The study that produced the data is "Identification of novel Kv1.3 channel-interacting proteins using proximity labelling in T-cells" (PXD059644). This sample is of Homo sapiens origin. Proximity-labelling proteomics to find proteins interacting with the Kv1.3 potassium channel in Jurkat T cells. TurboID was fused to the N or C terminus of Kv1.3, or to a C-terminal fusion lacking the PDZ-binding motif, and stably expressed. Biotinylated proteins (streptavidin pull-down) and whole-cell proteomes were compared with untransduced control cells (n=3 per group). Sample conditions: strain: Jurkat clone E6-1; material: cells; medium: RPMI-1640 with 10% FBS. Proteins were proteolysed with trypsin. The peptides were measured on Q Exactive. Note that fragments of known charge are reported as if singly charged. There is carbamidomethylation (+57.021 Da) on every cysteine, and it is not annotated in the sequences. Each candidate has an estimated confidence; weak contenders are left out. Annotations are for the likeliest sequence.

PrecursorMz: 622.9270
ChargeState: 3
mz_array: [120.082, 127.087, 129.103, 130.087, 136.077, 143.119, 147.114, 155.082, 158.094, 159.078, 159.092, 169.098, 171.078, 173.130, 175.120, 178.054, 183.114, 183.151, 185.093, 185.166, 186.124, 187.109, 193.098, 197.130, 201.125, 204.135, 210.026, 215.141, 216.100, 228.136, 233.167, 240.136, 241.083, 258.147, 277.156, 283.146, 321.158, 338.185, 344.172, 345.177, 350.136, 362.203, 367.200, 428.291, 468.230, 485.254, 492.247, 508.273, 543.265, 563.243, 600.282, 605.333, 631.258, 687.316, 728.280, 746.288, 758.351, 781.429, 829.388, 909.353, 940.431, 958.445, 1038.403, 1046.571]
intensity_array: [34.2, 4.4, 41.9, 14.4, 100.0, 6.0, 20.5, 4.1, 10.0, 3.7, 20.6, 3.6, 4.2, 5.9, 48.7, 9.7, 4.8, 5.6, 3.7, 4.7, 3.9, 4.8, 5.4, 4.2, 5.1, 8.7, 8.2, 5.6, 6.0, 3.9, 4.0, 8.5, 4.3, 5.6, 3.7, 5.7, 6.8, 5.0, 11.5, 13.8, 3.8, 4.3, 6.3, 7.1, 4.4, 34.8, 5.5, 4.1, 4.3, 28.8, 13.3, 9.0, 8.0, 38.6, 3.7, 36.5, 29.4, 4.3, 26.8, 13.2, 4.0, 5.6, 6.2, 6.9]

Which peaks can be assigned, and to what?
{"imm. F": 120.082, "imm. Y": 136.077, "y1-NH3": 158.094, "int. AS": 159.078, "y1": 175.120, "b3-H2O^2+": 185.093, "b2-H2O": 240.136, "b2": 258.147, "y2-NH3": 321.158, "y2": 338.185, "int. SDF": 350.136, "y3-NH3": 468.230, "y3": 485.254, "y4": 600.282, "b5": 631.258, "y5": 687.316, "b6-H2O": 728.280, "b6": 746.288, "y6": 758.351, "y7": 829.388, "b7": 909.353, "y8-H2O": 940.431, "b8": 1038.403}

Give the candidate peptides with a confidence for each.
#1 KEEEDDYEAASDFYR (secure)

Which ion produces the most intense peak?
m/z 136.077, ion imm. Y, the immonium ion of tyrosine.

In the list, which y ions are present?
y1, y2, y3, y4, y5, y6 and y7.

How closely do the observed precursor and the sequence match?
Theory gives m/z 622.9270; the error is then 0.0 ppm.

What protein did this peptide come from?
Ribosomal protein S6 kinase delta-1 (RPS6KC1, Q96S38), residues 253 to 267.